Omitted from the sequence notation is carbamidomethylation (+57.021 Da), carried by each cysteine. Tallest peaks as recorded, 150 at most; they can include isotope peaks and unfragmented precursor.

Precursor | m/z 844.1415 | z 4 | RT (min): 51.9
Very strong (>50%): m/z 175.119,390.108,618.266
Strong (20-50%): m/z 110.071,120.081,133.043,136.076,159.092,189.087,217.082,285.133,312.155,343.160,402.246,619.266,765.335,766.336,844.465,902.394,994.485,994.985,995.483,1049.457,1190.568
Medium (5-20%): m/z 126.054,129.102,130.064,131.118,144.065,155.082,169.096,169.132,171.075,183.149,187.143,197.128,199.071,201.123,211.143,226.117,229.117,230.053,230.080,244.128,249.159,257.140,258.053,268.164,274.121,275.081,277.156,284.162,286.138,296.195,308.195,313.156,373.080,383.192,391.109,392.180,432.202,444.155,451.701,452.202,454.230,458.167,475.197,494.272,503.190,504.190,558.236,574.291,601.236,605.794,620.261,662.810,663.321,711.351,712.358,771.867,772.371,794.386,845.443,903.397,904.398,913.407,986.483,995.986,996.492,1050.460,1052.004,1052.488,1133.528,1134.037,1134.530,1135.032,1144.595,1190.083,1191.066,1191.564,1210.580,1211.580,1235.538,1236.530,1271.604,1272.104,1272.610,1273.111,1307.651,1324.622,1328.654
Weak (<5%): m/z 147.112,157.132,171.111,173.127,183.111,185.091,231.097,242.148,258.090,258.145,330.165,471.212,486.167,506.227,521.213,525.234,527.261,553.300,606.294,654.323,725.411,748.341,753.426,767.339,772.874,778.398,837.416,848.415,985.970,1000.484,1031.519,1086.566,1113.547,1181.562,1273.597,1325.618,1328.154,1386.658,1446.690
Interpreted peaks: 175.119 y1, 521.213 y4, 618.266 y5, 765.335 y6, 902.394 y7, 451.701 y7(2+), 1049.457 y8, 525.234 y8(2+), 1235.538 y9, 771.867 y12(2+), 994.485 y16(2+), 663.321 y16(3+), 1052.004 y17(2+), 1133.528 y18(2+), 1190.083 y19(2+), 1271.604 y20(2+), 1328.154 y21(2+), 217.082 b2, 330.165 b3, 601.236 y5-17, 985.970 y16-17(2+), 1181.562 y19-17(2+), 199.071 b2-18, 312.155 b3-18, 189.087 a2, 183.149 int. PL-28, 185.091 int. SP, 201.123 int. DL-28, 211.143 int. PL, 229.117 int. DL, 249.159 int. LY-28, 257.140 int. FH-28, 258.090 int. PC, 274.121 int. IC, 275.081 int. CN, 277.156 int. LY, 285.133 int. FH, 286.138 int. TSP, 308.195 int. PPL, 343.160 int. NDL, 383.192 int. TSPP, 390.108 int. CND, 392.180 int. DLY, 432.202 int. FHF, 444.155 int. PCAD, 471.212 int. WFH, 503.190 int. ICND, 506.227 int. NDLY, 553.300 int. LYIY, 778.398 int. PPLWFH, 110.071 imm. H, 120.081 imm. F, 133.043 imm. C(cam), 136.076 imm. Y, 159.092 imm. W, 258.145 int. FH-28 iso1, 313.156 b3-18 iso1, 391.109 int. CND iso1, 452.202 y7(2+) iso1, 504.190 int. ICND iso1, 619.266 y5 iso1, 766.336 y6 iso1, 767.339 y6 iso2, 772.371 y12(2+) iso1, 772.874 y12(2+) iso2, 903.397 y7 iso1, 904.398 y7 iso2, 994.985 y16(2+) iso1, 995.483 y16(2+) iso2, 995.986 y16(2+) iso3, 1050.460 y8 iso1, 1134.037 y18(2+) iso1, 1134.530 y18(2+) iso2, 1135.032 y18(2+) iso3, 1272.104 y20(2+) iso1, 1272.610 y20(2+) iso2, 1273.111 y20(2+) iso3, 1328.654 y21(2+) iso1
Suggested sequence: DTICNDLYIYDTRTSPPLWFHFPCADR 99%
Elemental formula: C152H217N39O45S2
Precursor error: +1.1 ppm
Matched intensity: 70%
Precursor neutral mass: 3372.537 Da
Residues the ladder does not order: D1-T2, C4-D6, T12-S15, P16-L18, C24-D26

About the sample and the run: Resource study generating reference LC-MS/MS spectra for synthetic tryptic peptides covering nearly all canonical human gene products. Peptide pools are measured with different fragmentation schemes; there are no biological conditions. Experimental condition: run type: standard. Ion dissociation was performed by HCD. Material: synthetic peptides.